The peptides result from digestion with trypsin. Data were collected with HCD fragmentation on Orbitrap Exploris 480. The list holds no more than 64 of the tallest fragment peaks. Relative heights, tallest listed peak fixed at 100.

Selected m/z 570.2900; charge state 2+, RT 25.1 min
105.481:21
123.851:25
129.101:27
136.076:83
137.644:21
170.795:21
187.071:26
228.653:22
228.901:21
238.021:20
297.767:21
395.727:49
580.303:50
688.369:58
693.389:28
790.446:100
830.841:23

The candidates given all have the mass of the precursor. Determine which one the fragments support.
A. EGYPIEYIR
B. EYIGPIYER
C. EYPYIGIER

It's A: EGYPIEYIR.

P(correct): 0.99
Peak identities: immonium Y at 136.076 | b2 at 187.071 | y6++ at 395.727 | y4 at 580.303 | y5 at 693.389 | y6 at 790.446